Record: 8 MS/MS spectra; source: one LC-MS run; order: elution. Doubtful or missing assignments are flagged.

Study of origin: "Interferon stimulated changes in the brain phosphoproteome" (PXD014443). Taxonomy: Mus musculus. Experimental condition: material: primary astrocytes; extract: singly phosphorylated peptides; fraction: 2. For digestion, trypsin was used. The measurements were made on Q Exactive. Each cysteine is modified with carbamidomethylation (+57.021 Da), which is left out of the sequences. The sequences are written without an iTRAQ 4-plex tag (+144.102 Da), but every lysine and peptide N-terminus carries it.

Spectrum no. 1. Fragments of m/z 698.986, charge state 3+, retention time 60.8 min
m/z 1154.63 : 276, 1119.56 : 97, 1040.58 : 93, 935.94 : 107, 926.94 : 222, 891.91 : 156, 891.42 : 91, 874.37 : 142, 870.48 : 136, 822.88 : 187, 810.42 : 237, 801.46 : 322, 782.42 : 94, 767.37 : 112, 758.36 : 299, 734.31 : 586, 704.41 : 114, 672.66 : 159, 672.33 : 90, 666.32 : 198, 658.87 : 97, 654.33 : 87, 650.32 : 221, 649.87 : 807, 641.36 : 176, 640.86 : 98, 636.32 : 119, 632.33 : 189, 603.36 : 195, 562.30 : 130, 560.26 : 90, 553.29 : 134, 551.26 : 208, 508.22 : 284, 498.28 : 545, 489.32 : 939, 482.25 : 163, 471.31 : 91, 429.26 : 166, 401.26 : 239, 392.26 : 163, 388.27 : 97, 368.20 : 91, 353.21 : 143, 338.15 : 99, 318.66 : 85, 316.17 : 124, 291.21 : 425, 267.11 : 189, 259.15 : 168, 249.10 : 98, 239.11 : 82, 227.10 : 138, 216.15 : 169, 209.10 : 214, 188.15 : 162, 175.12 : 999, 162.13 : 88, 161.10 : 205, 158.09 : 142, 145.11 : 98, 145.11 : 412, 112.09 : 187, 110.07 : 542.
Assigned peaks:
* 175.12 = y1
* 508.22 = y4
* 734.31 = y6
* 216.15 = b1
* 353.21 = b2
* 482.25 = b3
* 553.29 = b4
* 654.33 = b5
* 562.30 = b9 2+
* 158.09 = y1-NH3
* 874.37 = y8-H3PO4
* 551.26 = y10-H3PO4 2+
* 758.36 = y14-H3PO4 2+
* 822.88 = y15-H3PO4 2+
* 891.42 = y16-H3PO4 2+
* 636.32 = b5-H2O
* 318.66 = b5-H2O 2+
* 632.33 = b11-H3PO4 2+
* 188.15 = a1
* 666.32 = parent-H3PO4 3+
* 338.15 = internal-HEA
* 110.07 = imm H
* 112.09 = imm R-NH3
* 145.11 = intact tag
* 891.91 = y16-H3PO4 2+ M+1
ID: AHEATLEARAS[+79.9663]PEMSDR (99%)
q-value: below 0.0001
Protein's organism: Mus musculus
Order not shown by the fragments: L6-R9, A10-S11, P12-E13, M14-D16

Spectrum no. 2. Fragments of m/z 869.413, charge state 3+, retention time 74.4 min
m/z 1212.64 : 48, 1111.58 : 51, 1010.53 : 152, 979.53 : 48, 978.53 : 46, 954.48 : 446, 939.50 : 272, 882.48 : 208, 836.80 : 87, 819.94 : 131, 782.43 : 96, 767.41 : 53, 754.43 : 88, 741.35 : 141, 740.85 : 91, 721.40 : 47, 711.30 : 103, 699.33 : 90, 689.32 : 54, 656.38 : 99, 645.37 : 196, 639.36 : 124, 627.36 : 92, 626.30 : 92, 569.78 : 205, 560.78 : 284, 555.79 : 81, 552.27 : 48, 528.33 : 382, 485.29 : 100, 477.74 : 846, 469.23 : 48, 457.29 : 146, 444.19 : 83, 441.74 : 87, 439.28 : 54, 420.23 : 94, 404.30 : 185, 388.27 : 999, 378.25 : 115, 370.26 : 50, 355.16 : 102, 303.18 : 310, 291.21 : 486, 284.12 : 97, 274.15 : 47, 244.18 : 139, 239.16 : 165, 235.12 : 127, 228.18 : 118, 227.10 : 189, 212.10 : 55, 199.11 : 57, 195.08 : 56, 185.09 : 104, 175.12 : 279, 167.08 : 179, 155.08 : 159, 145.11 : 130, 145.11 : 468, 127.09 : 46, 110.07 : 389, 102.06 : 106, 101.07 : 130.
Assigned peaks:
* 291.21 = y1
* 388.27 = y2
* 626.30 = y4
* 244.18 = b1
* 645.37 = b5
* 782.43 = b6
* 420.23 = b7 2+
* 954.48 = b8
* 477.74 = b8 2+
* 569.78 = b10 2+
* 699.33 = b12 2+
* 370.26 = y2-H2O
* 457.29 = y3-H3PO4
* 528.33 = y4-H3PO4
* 656.38 = y5-H3PO4
* 882.48 = y7-H3PO4
* 441.74 = y7-H3PO4 2+
* 939.50 = y8-H3PO4
* 1010.53 = y9-H3PO4
* 1111.58 = y10-H3PO4
* 627.36 = b5-H2O
* 469.23 = b8-NH3 2+
* 560.78 = b10-H2O 2+
* 740.85 = b13-H2O 2+
* 754.43 = a6
* 127.09 = internal-GP-CO
* 155.08 = internal-GP
* 167.08 = internal-PS-H2O
* 185.09 = internal-PS
* 199.11 = internal-PE-CO
* 227.10 = internal-PE
* 284.12 = internal-GPE
* 355.16 = internal-PEQ
* 444.19 = internal-PSMQ
* 101.07 = imm Q
* 102.06 = imm E
* 110.07 = imm H
* 145.11 = intact tag
* 741.35 = b13-H2O 2+ M+1
ID: VLSSNHGDPSMQTAGPEQAS[+79.9663]PK (99%)
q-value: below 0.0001
Protein's organism: Mus musculus
Order not shown by the fragments: L2-N5, P9-S10, M11-Q12, T13-Q18, A19-S20

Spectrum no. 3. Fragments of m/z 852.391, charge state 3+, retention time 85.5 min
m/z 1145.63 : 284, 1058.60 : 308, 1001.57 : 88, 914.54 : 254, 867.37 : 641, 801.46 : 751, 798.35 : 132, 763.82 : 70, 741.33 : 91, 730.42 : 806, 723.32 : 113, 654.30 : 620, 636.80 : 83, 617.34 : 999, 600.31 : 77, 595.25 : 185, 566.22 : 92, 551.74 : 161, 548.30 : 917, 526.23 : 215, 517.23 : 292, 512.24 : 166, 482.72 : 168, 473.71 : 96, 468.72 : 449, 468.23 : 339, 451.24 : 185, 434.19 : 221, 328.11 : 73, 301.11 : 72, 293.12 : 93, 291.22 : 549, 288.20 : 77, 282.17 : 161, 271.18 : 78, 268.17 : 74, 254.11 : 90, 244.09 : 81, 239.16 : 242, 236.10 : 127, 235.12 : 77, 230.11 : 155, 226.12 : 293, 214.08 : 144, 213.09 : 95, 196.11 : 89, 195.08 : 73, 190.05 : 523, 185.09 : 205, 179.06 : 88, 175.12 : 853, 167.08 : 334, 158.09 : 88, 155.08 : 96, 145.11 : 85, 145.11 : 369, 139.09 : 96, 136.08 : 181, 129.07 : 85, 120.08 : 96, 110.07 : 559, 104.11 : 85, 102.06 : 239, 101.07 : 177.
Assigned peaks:
* 175.12 = y1
* 288.20 = y2
* 617.34 = y6
* 730.42 = y7
* 801.46 = y8
* 914.54 = y9
* 1001.57 = y10
* 1058.60 = y11
* 1145.63 = y12
* 282.17 = b1
* 468.23 = b3
* 654.30 = b5
* 741.33 = b6
* 798.35 = b7
* 158.09 = y1-NH3
* 271.18 = y2-NH3
* 600.31 = y6-NH3
* 723.32 = b6-H2O
* 867.37 = b8-H3PO4
* 434.19 = b8-H3PO4 2+
* 482.72 = b9-H3PO4 2+
* 526.23 = b10-H3PO4 2+
* 566.22 = b10-H2O 2+
* 167.08 = internal-PS-H2O
* 185.09 = internal-PS
* 244.09 = internal-ADG
* 102.06 = imm E
* 110.07 = imm H
* 145.11 = intact tag
ID: HADGESGS[+79.9663]PSSSSSGSLALGNSAIR (99%)
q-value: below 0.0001
Protein's organism: Mus musculus
Order not shown by the fragments: A2-D3, G4-E5, S8-S13, G20-A23

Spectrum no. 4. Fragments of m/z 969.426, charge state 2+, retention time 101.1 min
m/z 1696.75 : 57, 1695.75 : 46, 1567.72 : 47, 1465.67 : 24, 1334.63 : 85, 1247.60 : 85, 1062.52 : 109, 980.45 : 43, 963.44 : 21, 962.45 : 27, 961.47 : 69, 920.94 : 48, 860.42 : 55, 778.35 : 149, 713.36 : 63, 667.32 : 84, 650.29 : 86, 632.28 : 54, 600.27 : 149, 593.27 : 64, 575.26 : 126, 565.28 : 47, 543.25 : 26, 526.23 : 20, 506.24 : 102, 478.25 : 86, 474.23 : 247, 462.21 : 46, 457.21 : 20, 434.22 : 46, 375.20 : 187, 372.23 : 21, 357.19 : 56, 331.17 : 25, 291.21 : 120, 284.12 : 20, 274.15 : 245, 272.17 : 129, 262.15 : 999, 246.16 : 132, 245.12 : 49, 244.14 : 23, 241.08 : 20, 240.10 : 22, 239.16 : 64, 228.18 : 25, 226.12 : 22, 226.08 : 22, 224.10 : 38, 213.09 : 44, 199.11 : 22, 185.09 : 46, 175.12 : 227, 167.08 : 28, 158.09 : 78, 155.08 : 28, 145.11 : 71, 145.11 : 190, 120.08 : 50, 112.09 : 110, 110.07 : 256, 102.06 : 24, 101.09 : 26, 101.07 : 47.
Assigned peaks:
* 175.12 = y1
* 262.15 = y2
* 474.23 = y4
* 274.15 = b1
* 375.20 = b2
* 506.24 = b3
* 593.27 = b4
* 650.29 = b5
* 778.35 = b6
* 980.45 = b8
* 158.09 = y1-NH3
* 244.14 = y2-H2O
* 245.12 = y2-NH3
* 457.21 = y4-NH3
* 543.25 = y5-H3PO4
* 600.27 = y6-H3PO4
* 713.36 = y7-H3PO4
* 860.42 = y8-H3PO4
* 961.47 = y9-H3PO4
* 1062.52 = y10-H3PO4
* 1247.60 = y12-H3PO4
* 1334.63 = y13-H3PO4
* 1465.67 = y14-H3PO4
* 357.19 = b2-H2O
* 575.26 = b4-H2O
* 632.28 = b5-H2O
* 246.16 = a1
* 478.25 = a3
* 565.28 = a4
* 185.09 = internal-PD-CO
* 213.09 = internal-PD
* 101.07 = imm Q
* 102.06 = imm E
* 112.09 = imm R-NH3
* 120.08 = imm F
* 145.11 = intact tag
ID: ETMSGQTTFLGS[+79.9663]PDSR (99%)
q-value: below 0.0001
Order not shown by the fragments: F9-S12, P13-D14

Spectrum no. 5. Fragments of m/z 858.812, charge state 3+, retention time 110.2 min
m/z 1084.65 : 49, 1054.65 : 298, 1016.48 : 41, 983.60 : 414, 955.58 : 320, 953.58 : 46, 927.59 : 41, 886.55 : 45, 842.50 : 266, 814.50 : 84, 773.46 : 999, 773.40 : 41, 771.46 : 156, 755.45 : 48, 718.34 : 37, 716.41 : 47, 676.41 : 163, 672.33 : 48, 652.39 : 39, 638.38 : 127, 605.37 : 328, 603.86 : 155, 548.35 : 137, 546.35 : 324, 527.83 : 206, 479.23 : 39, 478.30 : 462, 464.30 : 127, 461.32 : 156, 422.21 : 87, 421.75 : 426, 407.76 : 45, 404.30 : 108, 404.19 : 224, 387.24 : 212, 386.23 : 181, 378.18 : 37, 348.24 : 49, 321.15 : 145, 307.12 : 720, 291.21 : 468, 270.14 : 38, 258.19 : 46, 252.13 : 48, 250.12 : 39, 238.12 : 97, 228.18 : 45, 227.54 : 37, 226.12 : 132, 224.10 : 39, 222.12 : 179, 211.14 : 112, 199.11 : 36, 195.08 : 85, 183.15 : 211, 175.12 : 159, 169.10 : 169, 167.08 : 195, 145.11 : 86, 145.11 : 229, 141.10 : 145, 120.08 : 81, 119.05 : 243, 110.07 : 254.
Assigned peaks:
* 291.21 = y1
* 404.30 = y2
* 461.32 = y3
* 548.35 = y4
* 605.37 = y5
* 676.41 = y6
* 773.46 = y7
* 387.24 = y7 2+
* 886.55 = y8
* 983.60 = y9
* 1084.65 = y10
* 546.35 = b2
* 771.46 = b4
* 386.23 = b4 2+
* 842.50 = b5
* 421.75 = b5 2+
* 955.58 = b6
* 478.30 = b6 2+
* 1054.65 = b7
* 527.83 = b7 2+
* 755.45 = y7-H2O
* 814.50 = a5
* 927.59 = a6
* 141.10 = internal-PA-CO
* 169.10 = internal-PA
* 183.15 = internal-PL-CO
* 199.11 = internal-TP
* 211.14 = internal-PL
* 226.12 = internal-PQ
* 252.13 = internal-PAT-H2O
* 270.14 = internal-PAT
* 145.11 = intact tag
ID: EKPQALVTS[+79.9663]PATPLPAGSGIK (85%); else EKPQALVT[+79.9663]SPATPLPAGSGIK (10%)
The doubt is over which residue is modified.
Protein's organism: Mus musculus
Order not shown by the fragments: E1-K2, P3-Q4, T8-A11

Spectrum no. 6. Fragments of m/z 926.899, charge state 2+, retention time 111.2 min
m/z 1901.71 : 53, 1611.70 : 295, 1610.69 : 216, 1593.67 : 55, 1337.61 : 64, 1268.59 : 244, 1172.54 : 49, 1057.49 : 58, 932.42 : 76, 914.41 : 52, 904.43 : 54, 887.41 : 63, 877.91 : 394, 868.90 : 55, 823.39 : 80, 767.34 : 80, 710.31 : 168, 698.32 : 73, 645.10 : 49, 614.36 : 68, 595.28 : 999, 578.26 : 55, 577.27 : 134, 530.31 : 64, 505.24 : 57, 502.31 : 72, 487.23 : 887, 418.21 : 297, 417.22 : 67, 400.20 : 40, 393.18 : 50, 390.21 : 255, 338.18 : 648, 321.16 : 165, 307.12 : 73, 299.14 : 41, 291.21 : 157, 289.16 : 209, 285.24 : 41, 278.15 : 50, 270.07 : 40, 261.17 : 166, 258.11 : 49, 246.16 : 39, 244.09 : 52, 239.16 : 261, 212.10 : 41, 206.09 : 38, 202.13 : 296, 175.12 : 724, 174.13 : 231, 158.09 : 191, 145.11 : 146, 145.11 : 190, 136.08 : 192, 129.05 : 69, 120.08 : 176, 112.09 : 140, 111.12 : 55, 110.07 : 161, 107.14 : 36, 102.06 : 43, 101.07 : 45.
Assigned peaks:
* 175.12 = y1
* 338.18 = y2
* 595.28 = y4
* 710.31 = y5
* 823.39 = y6
* 1057.49 = y8
* 1268.59 = y10
* 202.13 = b1
* 289.16 = b2
* 418.21 = b3
* 158.09 = y1-NH3
* 321.16 = y2-NH3
* 577.27 = y4-H2O
* 578.26 = y4-NH3
* 1337.61 = y11-H3PO4
* 400.20 = b3-H2O
* 487.23 = b4-H3PO4
* 698.32 = b6-H3PO4
* 932.42 = b8-H3PO4
* 174.13 = a1
* 261.17 = a2
* 390.21 = a3
* 877.91 = parent-H3PO4 2+
* 212.10 = internal-PN
* 244.09 = internal-DQ
* 258.11 = internal-QE
* 299.14 = internal-PNS
* 101.07 = imm Q
* 102.06 = imm E
* 112.09 = imm R-NH3
* 120.08 = imm F
* 136.08 = imm Y
* 145.11 = intact tag
ID: GSES[+79.9663]PNSFLDQEYR (99%)
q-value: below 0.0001
Protein's organism: Mus musculus
Order not shown by the fragments: P5-N6, S7-F8, Q11-E12

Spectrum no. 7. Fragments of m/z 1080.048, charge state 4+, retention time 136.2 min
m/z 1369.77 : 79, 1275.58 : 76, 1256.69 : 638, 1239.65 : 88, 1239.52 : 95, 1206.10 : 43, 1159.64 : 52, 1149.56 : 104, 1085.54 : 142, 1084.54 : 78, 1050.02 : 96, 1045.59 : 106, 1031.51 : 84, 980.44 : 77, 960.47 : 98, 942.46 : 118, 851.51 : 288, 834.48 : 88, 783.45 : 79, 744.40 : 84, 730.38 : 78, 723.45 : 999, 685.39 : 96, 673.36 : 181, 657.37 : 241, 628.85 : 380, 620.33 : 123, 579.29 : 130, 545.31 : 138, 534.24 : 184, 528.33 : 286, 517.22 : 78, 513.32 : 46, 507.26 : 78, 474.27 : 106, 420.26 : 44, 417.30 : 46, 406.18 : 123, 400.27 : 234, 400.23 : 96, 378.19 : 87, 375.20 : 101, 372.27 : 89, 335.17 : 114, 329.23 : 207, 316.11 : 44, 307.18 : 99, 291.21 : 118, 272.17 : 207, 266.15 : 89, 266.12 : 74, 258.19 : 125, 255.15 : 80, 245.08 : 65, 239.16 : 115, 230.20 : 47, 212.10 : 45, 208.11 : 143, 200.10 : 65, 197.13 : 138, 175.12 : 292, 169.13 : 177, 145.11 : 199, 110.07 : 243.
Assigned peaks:
* 175.12 = y1
* 272.17 = y2
* 400.23 = y3
* 513.32 = y4
* 723.45 = y6
* 851.51 = y7
* 1045.59 = y9
* 1159.64 = y10
* 1256.69 = y11
* 628.85 = y11 2+
* 1369.77 = y12
* 685.39 = y12 2+
* 783.45 = y14 2+
* 258.19 = b1
* 329.23 = b2
* 400.27 = b3
* 528.33 = b4
* 657.37 = b5
* 744.40 = b6
* 960.47 = b8
* 1031.51 = b9
* 1275.58 = b11
* 1050.02 = b19 2+
* 1085.54 = b20 2+
* 1149.56 = b21 2+
* 1206.10 = b22 2+
* 255.15 = y2-NH3
* 834.48 = y7-NH3
* 1239.65 = y11-NH3
* 620.33 = y11-NH3 2+
* 942.46 = b8-H2O
* 230.20 = a1
* 372.27 = a3
* 169.13 = internal-PV-CO
* 197.13 = internal-PV
* 200.10 = internal-AQ
* 212.10 = internal-PN
* 245.08 = internal-ED
* 266.12 = internal-HQ
* 316.11 = internal-AED
* 406.18 = internal-PNGH
* 534.24 = internal-PNGHQ
* 110.07 = imm H
* 145.11 = intact tag
ID: LAAQESSEAEDVTVDRGPVAQLSSS[+79.9663]PVLPNGHQPLLQPR (70%); else LAAQESSEAEDVTVDRGPVAQLSS[+79.9663]SPVLPNGHQPLLQPR (15%); else LAAQESSEAEDVTVDRGPVAQLS[+79.9663]SSPVLPNGHQPLLQPR (10%)
The doubt is over which residue is modified.
Protein's organism: Mus musculus

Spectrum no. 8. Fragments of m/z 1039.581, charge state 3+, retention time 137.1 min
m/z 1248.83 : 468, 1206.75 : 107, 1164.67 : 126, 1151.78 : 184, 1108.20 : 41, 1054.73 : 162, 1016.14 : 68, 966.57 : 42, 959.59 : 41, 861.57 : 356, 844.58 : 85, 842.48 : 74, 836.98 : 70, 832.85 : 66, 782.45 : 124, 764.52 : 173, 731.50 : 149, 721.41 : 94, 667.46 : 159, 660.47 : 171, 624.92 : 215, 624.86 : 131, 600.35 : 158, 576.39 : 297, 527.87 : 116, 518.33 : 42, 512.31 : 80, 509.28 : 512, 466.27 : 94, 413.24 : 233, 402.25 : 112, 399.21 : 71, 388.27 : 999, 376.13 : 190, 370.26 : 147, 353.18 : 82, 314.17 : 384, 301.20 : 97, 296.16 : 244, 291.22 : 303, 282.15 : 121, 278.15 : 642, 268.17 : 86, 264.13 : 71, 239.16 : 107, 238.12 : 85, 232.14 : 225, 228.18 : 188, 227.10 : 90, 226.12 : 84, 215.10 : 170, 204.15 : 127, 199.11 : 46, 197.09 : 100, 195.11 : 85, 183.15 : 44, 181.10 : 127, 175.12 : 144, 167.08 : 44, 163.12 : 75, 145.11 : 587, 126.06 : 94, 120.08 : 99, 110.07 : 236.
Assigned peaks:
* 291.22 = y1
* 388.27 = y2
* 660.47 = y3
* 731.50 = y4
* 844.58 = y5
* 1054.73 = y7
* 527.87 = y7 2+
* 1151.78 = y8
* 576.39 = y8 2+
* 1248.83 = y9
* 624.92 = y9 2+
* 232.14 = b1
* 370.26 = y2-H2O
* 1206.75 = y19-H3PO4 2+
* 509.28 = b4-H3PO4
* 204.15 = a1
* 301.20 = a2
* 376.13 = internal-PPT[+79.9663]
* 518.33 = internal-PPPLL
* 600.35 = internal-PTKE
* 667.46 = internal-PLLAK
* 764.52 = internal-PPLLAK
* 145.11 = intact tag
ID: SPPT[+79.9663]PTALLS[+79.9663]PTKEPPPLLAKPK (45%); else SPPT[+79.9663]PT[+79.9663]ALLSPTKEPPPLLAKPK (35%); else SPPT[+79.9663]PTALLSPT[+79.9663]KEPPPLLAKPK (5%)
The doubt is over which residue is modified.
Protein's organism: Mus musculus